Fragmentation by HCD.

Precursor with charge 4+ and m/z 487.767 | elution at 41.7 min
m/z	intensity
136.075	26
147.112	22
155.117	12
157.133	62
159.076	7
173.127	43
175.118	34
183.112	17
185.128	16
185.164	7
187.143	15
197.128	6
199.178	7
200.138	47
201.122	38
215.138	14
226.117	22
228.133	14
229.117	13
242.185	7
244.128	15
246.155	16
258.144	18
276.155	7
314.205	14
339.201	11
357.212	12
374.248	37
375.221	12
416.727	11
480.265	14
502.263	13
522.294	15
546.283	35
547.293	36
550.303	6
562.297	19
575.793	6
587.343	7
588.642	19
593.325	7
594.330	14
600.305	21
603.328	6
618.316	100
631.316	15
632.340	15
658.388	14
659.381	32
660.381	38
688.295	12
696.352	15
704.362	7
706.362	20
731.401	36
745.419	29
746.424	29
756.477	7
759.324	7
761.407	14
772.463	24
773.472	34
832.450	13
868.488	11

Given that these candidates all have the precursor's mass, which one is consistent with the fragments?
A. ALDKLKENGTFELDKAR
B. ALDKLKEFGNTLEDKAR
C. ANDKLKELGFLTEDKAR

Which one? B, ALDKLKEFGNTLEDKAR.

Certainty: 0.99
Annotation:
- y5+, 618.316
- a2+, 157.133
- y3+, 374.248
- y6+, 731.401
- y1+, 175.118
- y5-H2O+, 600.305
- y15+++, 588.642
- y2+, 246.155
- b2+, 185.128
- y11-H2O++, 631.316
- y9++, 502.263
- y7+, 832.450
- internal LDK, 357.212
- y7++, 416.727
- y12++, 704.362
- y14+++, 550.303
- y10++, 575.793